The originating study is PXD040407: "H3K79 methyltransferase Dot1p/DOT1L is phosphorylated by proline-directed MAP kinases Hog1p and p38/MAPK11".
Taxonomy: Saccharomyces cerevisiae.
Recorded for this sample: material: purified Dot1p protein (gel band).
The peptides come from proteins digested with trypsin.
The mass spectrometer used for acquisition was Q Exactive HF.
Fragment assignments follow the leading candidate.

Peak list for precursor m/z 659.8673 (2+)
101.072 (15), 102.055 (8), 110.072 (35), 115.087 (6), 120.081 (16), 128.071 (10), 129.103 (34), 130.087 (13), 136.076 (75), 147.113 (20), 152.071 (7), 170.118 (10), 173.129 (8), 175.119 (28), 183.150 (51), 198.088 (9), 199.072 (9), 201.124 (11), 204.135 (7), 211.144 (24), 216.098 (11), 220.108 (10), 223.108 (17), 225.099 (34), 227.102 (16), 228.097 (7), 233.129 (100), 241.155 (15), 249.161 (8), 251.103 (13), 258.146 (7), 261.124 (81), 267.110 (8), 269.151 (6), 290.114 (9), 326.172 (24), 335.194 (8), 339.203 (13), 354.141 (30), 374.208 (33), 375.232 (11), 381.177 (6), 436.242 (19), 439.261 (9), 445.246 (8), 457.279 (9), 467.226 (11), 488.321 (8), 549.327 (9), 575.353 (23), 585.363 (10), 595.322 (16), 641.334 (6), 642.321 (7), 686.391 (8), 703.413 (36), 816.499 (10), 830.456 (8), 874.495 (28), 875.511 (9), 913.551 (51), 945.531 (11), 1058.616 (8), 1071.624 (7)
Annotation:
y1 +K	147.113
y3 +ST	335.194
y4 +T	436.242
y5 +I	549.327
y8 +PEV	874.495
y9 +A	945.531
y10 +L	1058.616
b2 +PY	261.124
b3 +L	374.208
b4 +A	445.246
y1-H2O	129.103
y1-NH3	130.087
a2	233.129
internal-PEV	326.172
E immonium	102.055
Y immonium	136.076
Call: PYLAPEVITSTK (prob. 99%)
Calculated monoisotopic mass: 1317.7180 Da
Mass error: +1.5 ppm
Share of listed intensity explained: 41%
Protein match: Serine/threonine-protein kinase HRK1 (HRK1, Q08732)
Position in protein: 384-395
Organism: Saccharomyces cerevisiae
Order not shown by the fragments: P1-Y2, P5-V7, S10-T11